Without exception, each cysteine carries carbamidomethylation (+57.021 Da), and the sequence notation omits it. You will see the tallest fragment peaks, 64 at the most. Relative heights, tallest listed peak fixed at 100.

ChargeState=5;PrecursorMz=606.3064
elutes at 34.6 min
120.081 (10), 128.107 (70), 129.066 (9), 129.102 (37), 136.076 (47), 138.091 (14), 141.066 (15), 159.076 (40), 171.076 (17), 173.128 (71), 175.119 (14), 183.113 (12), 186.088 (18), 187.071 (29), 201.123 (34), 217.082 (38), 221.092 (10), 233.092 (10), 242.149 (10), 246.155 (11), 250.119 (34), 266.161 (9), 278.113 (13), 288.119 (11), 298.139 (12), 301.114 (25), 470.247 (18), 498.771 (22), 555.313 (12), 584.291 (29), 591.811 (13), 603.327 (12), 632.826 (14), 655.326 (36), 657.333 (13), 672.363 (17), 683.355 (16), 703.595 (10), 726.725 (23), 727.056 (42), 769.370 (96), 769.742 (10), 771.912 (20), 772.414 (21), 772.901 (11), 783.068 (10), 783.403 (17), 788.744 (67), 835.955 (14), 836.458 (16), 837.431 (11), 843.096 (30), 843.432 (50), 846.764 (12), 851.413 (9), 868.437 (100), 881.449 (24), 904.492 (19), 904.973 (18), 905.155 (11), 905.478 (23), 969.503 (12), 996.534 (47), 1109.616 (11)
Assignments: y1 = 175.12, y2 = 246.16, y4 = 470.25, y5 = 584.29, y6 = 655.33, y7 = 769.37, y8 = 868.44, y9 = 996.53, y9(2+) = 498.77, y10 = 1109.62, y10(2+) = 555.31, y12(2+) = 672.36, y14(2+) = 771.91, y15(2+) = 835.96, y16(2+) = 904.49, y16(3+) = 603.33, y19(3+) = 726.73, y20(3+) = 769.74, y21(3+) = 788.74, y22(3+) = 843.10, b2 = 201.12, y8-NH3 = 851.41, b2-H2O = 183.11, b3-H2O = 298.14, a2 = 173.13, int DA-CO = 159.08, int AN = 186.09, int DA = 187.07, int TD = 217.08, int YG = 221.09, int LQ = 242.15, int NY-CO = 250.12, int HK = 266.16, int NY = 278.11, int TDA = 288.12, int DAN = 301.11, Y immonium = 136.08, y19(3+) 13C = 727.06, y14(2+) 13C = 772.41, y15(2+) 13C = 836.46, y22(3+) 13C = 843.43
Match: VTDANYGELQEHKAQAYLKVNANSHAR (very strong)
Modified residues: none; Chemical formula: C130H203N41O43; Calculated monoisotopic mass: 3026.4958 Da; Mass error: -0.1 ppm; Share of listed intensity explained: 75%

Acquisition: Material from Homo sapiens was analysed. Digestion enzyme: trypsin. Fragmentation type: HCD.